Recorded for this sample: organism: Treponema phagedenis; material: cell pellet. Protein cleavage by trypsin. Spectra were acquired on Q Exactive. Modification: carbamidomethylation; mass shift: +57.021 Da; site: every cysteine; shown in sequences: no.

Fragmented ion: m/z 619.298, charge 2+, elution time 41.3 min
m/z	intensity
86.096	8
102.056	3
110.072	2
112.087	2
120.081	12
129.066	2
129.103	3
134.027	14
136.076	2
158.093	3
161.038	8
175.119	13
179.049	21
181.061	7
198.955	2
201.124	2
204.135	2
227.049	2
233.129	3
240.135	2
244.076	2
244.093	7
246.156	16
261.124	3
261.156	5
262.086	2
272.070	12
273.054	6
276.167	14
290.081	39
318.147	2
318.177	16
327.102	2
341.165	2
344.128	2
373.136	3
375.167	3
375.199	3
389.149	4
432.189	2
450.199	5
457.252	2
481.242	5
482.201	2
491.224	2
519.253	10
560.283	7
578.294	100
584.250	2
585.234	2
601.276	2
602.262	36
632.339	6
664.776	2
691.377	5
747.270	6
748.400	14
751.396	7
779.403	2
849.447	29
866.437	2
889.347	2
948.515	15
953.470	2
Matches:
- CQ[Deamidated]VTGIPYGGGK [0.99]
Modifications: deamidation on Q2
Molecular formula: C53H84N14O18S
Calculated monoisotopic mass: 1236.5809 Da
Explained intensity: 54%
Residues the ladder does not order: C1-Q2, G11-K12
Matched peaks: 86.096 imm. L/I, 129.103 y(1)-18, 136.076 imm. Y, 201.124 internal VT, 204.135 y(2), 233.129 internal PY-28, 261.124 internal PY, 261.156 y(3), 262.086 a(2), 272.070 b(2)-18, 273.054 b(2)-17, 290.081 b(2), 318.147 internal PYG, 318.177 y(4), 375.167 internal PYGG, 389.149 b(3), 432.189 internal PYGGG, 481.242 y(5), 578.294 y(6), 691.377 y(7), 748.400 y(8), 849.447 y(9), 948.515 y(10)